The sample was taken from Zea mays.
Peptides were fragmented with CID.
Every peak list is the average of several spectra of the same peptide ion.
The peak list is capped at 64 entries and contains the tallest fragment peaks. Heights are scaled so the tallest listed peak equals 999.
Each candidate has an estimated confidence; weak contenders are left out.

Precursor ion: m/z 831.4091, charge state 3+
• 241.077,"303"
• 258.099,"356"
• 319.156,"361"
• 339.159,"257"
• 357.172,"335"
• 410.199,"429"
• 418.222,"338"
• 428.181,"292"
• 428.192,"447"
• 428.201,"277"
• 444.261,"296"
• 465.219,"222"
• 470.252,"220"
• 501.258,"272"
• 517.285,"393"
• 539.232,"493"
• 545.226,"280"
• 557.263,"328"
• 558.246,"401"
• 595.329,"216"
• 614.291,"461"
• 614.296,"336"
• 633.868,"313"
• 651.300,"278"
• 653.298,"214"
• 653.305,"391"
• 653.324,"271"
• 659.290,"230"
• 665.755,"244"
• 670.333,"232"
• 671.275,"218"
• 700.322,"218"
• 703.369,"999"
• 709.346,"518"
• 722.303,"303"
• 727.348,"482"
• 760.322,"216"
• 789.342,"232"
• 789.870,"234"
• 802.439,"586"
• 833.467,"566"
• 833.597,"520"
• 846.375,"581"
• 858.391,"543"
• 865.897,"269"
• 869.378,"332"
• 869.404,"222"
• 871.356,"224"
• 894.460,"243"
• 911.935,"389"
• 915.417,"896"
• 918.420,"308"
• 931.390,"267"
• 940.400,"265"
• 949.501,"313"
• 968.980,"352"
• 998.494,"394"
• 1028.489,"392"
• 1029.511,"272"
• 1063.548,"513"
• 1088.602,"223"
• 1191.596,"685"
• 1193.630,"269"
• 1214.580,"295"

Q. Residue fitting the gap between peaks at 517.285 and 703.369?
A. The gap equals 186.084 and corresponds to tryptophan (W), which has a residue mass of 186.079.

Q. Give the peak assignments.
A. 703.369 (y6+), 915.417 (b9+), 1191.596 (y11+), 802.439 (y7+), 858.391 (b8+), 709.346 (b7-H2O+), 1063.548 (y9+), 539.232 (b5-H2O+), 727.348 (b7+), 410.199 (b4-H2O+), 517.285 (y5+), 1028.489 (b10+), 653.305 (b6-NH3+), 911.935 (y18++), 319.156 (y3+), 258.099 (b2+), 418.222 (y4+), 357.172 (b3+), 557.263 (b5+), 949.501 (y8+), 241.077 (b2-NH3+), 1214.580 (b12+), 428.201 (b4+), 339.159 (b3-H2O+), 670.333 (b6+)

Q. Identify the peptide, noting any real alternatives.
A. EQVAELGMGLADSGANFVWVVGDK
Assignment confidence: 99%

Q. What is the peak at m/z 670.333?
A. m/z 670.333 is due to b6+, that is, the first 6 residues (EQVAEL), charge 1+.

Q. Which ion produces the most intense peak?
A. The signal at m/z 703.369 corresponds to y6+, namely the last 6 residues (WVVGDK), charge 1+.

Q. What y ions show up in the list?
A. y3, y4, y5, y6, y7, y8, y9, y11 and y18.